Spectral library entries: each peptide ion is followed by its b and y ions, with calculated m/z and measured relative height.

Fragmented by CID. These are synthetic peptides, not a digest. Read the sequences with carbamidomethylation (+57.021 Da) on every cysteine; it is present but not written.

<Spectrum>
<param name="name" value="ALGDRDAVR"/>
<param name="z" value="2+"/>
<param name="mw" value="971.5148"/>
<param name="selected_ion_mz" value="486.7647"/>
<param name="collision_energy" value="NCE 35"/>
<mz>175.119 185.128 230.629 242.150 257.143 274.187 308.680 314.656 345.224 350.175 357.177 366.193 394.704 451.246 460.251 513.278 616.353 628.305 699.342 731.379 788.401 798.410 901.485</mz>
<intensity>435 84 19 17 33 39 985 53 826 39 106 53 185 226 329 101 97 999 139 13 18 710 2</intensity>
<label>"y1" "b2" "y4²⁺" "b3" "b5²⁺" "y2" "y5²⁺" "b6²⁺" "y3" "b7²⁺" "b4" "y6²⁺" "y7²⁺" "y8²⁺" "y4" "b5" "y5" "b6" "b7" "y6" "y7" "b8" "y8"</label>
</Spectrum>

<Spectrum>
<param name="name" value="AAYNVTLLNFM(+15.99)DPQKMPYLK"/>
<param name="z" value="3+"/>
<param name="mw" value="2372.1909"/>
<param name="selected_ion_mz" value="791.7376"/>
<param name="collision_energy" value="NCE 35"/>
<mz>260.197 306.145 326.180 390.228 420.188 423.260 454.257 519.256 520.313 560.297 620.304 633.815 651.353 707.349 733.388 764.370 779.448 846.472 861.930 877.454 907.507 960.515 975.976 1004.560 1057.508 1107.583 1114.050 1116.066 1119.587 1254.619 1266.622 1369.646 1466.698 1854.949</mz>
<intensity>24 51 25 31 101 34 30 330 220 138 109 83 80 276 267 999 82 183 47 517 57 135 186 87 183 168 55 188 22 16 25 13 10 3</intensity>
<label>"y2" "b3" "y5²⁺" "y6²⁺" "b4" "y3" "y7²⁺" "b5" "y4" "y9²⁺" "b6" "y10²⁺" "y5" "y11²⁺" "b7" "y12²⁺" "y6" "b8" "b15²⁺" "y14²⁺" "y7" "b9" "b17²⁺" "y8" "b18²⁺" "b10" "b19²⁺" "y18²⁺" "y9" "b11" "y10" "b12" "b13" "y15"</label>
</Spectrum>

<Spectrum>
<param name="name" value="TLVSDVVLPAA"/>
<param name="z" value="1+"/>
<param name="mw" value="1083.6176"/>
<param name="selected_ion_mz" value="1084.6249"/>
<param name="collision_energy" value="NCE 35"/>
<mz>314.207 371.229 401.239 470.297 516.266 569.366 615.335 684.393 714.403 771.425 827.487 870.493 924.540 983.577 995.577</mz>
<intensity>3 10 11 10 18 6 66 7 222 4 999 7 145 6 437</intensity>
<label>"b3" "y4" "b4" "y5" "b5" "y6" "b6" "y7" "b7" "y8" "b8" "y9" "b9" "y10" "b10"</label>
</Spectrum>

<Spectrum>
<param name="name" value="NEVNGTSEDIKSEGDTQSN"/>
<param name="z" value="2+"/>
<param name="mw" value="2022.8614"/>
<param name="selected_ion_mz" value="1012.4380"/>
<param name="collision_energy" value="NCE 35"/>
<mz>343.161 348.151 449.199 457.204 483.212 514.226 564.226 594.281 597.268 615.273 621.247 637.797 661.789 702.305 702.318 705.305 750.290 755.829 784.340 788.342 831.348 837.322 838.866 841.361 890.895 902.895 946.375 946.411 955.417 965.417 1059.459 1078.501 1187.554 1193.528 1274.586 1322.571 1403.629 1409.603 1460.650 1510.650 1567.672 1575.677 1676.725 1681.715 1780.783</mz>
<intensity>186 33 57 35 13 41 5 26 43 160 127 34 56 67 67 46 111 3 20 16 168 290 146 130 504 465 667 667 68 999 446 510 215 389 128 180 485 410 74 71 317 213 170 264 21</intensity>
<label>"b3" "y3" "y4" "b4" "y9²⁺" "b5" "y5" "b11²⁺" "y11²⁺" "b6" "y6" "b12²⁺" "y12²⁺" "b7" "b13²⁺" "y13²⁺" "y7" "y14²⁺" "y15²⁺" "b15²⁺" "b8" "y8" "b16²⁺" "y16²⁺" "y17²⁺" "b17²⁺" "b9" "b18²⁺" "y18²⁺" "y9" "b10" "y10" "b11" "y11" "b12" "y12" "b13" "y13" "b14" "y14" "y15" "b15" "b16" "y16" "y17"</label>
</Spectrum>

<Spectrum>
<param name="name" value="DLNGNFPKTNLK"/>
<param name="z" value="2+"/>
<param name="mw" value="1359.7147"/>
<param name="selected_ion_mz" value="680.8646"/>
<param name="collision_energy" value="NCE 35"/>
<mz>229.118 260.197 343.161 350.721 374.240 400.183 424.255 443.725 475.287 481.277 494.248 509.788 514.226 551.270 566.809 603.382 607.812 623.351 661.294 700.435 758.347 847.504 886.442 961.547 987.489 1018.568 1101.532 1132.611 1214.616</mz>
<intensity>53 46 25 5 75 47 29 3 228 31 6 257 87 10 897 70 36 685 314 999 8 391 18 135 76 259 89 117 116</intensity>
<label>"b2" "y2" "b3" "y6²⁺" "y3" "b4" "y7²⁺" "b8²⁺" "y4" "y8²⁺" "b9²⁺" "y9²⁺" "b5" "b10²⁺" "y10²⁺" "y5" "b11²⁺" "y11²⁺" "b6" "y6" "b7" "y7" "b8" "y8" "b9" "y9" "b10" "y10" "b11"</label>
</Spectrum>

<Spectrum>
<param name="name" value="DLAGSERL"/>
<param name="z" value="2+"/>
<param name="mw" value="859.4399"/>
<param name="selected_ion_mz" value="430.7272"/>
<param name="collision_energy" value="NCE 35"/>
<mz>132.102 229.118 281.153 288.203 300.155 316.672 357.177 365.180 373.214 417.246 444.209 504.278 561.299 573.251 632.336 729.353 745.420</mz>
<intensity>290 339 15 39 297 66 96 298 415 139 21 105 476 19 727 999 14</intensity>
<label>"y1" "b2" "y5²⁺" "y2" "b3" "y6²⁺" "b4" "b7²⁺" "y7²⁺" "y3" "b5" "y4" "y5" "b6" "y6" "b7" "y7"</label>
</Spectrum>

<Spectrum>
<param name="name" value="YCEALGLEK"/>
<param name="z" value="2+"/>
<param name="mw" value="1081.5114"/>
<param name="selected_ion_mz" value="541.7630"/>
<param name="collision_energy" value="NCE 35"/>
<mz>276.155 280.176 315.695 324.101 380.216 389.239 446.261 453.144 460.231 524.181 559.345 630.382 637.265 694.286 759.425 807.371 919.455 936.413</mz>
<intensity>70 4 3 344 2 32 272 117 140 227 152 259 90 26 999 105 136 61</intensity>
<label>"y2" "y5²⁺" "y6²⁺" "b2" "y7²⁺" "y3" "y4" "b3" "y8²⁺" "b4" "y5" "y6" "b5" "b6" "y7" "b7" "y8" "b8"</label>
</Spectrum>

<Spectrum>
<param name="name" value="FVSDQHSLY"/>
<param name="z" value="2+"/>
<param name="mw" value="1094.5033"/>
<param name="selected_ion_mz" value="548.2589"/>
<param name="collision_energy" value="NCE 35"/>
<mz>182.081 247.144 260.132 295.165 334.176 357.664 382.197 401.180 425.190 449.203 457.722 474.725 519.256 577.262 647.315 714.321 762.342 801.353 849.374 914.437 948.442</mz>
<intensity>96 249 1 14 35 3 6 8 37 128 124 14 22 7 46 24 69 26 999 277 17</intensity>
<label>"y1" "b2" "y4²⁺" "y2" "b3" "b6²⁺" "y3" "b7²⁺" "y7²⁺" "b4" "b8²⁺" "y8²⁺" "y4" "b5" "y5" "b6" "y6" "b7" "y7" "b8" "y8"</label>
</Spectrum>